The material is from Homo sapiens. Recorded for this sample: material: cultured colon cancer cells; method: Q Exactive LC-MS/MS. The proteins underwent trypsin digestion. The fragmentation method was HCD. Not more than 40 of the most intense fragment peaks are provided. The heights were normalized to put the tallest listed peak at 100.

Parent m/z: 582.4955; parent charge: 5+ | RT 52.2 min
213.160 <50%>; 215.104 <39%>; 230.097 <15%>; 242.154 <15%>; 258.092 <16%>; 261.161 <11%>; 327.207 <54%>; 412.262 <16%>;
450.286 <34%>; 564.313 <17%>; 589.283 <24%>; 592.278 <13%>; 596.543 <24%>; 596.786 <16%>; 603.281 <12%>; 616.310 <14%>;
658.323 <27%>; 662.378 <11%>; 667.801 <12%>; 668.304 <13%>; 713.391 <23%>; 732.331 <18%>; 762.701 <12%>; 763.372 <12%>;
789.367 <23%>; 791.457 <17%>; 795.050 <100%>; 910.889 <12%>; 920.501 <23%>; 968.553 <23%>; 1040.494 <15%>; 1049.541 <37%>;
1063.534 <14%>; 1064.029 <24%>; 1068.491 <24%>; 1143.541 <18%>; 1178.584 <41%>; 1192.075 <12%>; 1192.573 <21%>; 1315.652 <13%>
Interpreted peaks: y19 3+ = 795.050, b2 = 213.160, y9 = 1178.584, internal-VD = 215.104, y8 = 1049.541, y3 = 450.286, y10 2+ = 658.323, y17 2+ isotope = 1064.029, y7 = 920.501, y19 2+ isotope = 1192.573, y18 2+ = 1143.541, y6 = 791.457, internal-PC(cam) = 258.092, internal-PC(cam)-CO = 230.097, y17 2+ = 1063.534, y10 = 1315.652, y19 2+ = 1192.075, y18 3+ = 762.701, internal-IF = 261.161
Interpretation: VLVDVPC(cam)TTDRHSLHEEENNIFKR, 0.90
Modified residues: carbamidomethylation on C7
Molecular formula: C124H198N38O41S
Theoretical neutral mass: 2907.4297 Da
Error: +3.9 ppm
Matched intensity: 57%
From protein: 5-cytosine rRNA methyltransferase NSUN4 (NSUN4, Q96CB9)
Residues: 252-275
Observed mass: 2907.441 Da
Order not fixed by the main ion series: V1-L2, V3-V5, T8-L14, N19-I21, F22-R24